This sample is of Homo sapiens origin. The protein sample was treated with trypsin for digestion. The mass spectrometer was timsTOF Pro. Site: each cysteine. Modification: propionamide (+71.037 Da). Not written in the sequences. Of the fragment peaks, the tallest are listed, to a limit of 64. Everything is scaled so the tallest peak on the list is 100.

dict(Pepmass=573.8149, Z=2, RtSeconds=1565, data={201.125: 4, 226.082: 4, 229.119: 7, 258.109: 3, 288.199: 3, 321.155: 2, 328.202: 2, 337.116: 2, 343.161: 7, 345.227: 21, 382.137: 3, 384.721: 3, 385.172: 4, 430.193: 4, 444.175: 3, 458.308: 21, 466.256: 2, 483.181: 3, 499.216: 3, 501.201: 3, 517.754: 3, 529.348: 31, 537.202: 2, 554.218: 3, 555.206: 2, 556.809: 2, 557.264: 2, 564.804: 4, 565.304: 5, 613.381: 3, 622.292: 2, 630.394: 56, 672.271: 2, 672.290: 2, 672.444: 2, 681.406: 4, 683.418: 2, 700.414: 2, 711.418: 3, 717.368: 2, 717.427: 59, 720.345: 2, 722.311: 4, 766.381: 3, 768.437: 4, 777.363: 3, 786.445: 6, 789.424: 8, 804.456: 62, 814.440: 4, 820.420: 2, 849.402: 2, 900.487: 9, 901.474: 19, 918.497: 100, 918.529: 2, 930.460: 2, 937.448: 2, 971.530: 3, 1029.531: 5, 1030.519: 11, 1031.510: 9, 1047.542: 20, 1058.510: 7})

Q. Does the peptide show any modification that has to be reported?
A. None to report.

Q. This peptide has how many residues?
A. Peptide length = 11 residues.

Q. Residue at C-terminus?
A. R, arginine.

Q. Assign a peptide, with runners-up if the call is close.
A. VENSSTAIGIR, 0.99

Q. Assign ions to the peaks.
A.
a_2	201.125
b_2	229.119
y_2	288.199
y_3-NH3	328.202
b_3	343.161
y_3	345.227
b_4	430.193
y_4	458.308
b_5-H2O	499.216
y_5	529.348
p-H2O++	564.804
p-NH3++	565.304
y_6	630.394
b_7-NH3	672.290
y_7	717.427
y_8-H2O	786.445
y_8	804.456
y_9-H2O	900.487
y_9-NH3	901.474
y_9	918.497
y_10-H2O	1029.531
y_10-NH3	1030.519
y_10	1047.542

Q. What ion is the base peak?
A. Assignment for m/z 918.497: y_9, i.e. the last 9 residues (NSSTAIGIR), charge 1+.

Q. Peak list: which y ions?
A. y2, y3, y4, y5, y6, y7, y8, y9 and y10.

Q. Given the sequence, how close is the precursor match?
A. Calc. m/z 573.8093, error +9.8 ppm.

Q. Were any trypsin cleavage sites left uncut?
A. No site was missed.